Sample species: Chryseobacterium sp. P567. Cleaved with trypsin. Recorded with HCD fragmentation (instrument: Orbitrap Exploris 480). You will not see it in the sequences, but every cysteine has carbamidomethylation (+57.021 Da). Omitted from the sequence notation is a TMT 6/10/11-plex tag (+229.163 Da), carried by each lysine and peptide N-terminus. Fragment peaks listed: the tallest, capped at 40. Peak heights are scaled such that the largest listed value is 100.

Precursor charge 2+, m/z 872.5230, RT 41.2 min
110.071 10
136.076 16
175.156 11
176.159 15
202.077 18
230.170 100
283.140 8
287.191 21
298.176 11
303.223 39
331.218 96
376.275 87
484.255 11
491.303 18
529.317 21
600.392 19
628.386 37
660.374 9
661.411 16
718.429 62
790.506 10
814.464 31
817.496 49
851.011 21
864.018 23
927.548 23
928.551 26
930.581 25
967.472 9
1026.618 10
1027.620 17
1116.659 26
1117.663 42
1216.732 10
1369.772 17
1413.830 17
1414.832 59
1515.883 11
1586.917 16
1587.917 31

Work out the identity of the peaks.
230.17 intact tag; 331.22 b1; 376.28 y1; 718.43 y5; 817.50 y6; 303.22 a1; 628.39 b4; 814.46 b5; 1116.66 y8; 928.55 b6 13C; 930.58 y7; 927.55 b6; 864.02 parent-NH3²⁺; 529.32 b3; 600.39 a4; 491.30 y2; 1413.83 y11; 661.41 y4; 298.18 int. PTV; 484.26 int. PTVW; 1026.62 b7

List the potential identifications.
TPTVWIVGGLDK
Posterior probability: 99%

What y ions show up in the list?
y1, y2, y4, y5, y6, y7, y8 and y11.

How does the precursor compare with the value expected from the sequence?
Calculated m/z 872.5241 implies an error of -1.3 ppm.

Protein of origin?
UDP-N-acetylmuramoylalanine--D-glutamate ligase (murD, A0A0N1KSL8, Chryseobacterium indologenes), residues 340 to 351; number of other genes with the same peptide: 1.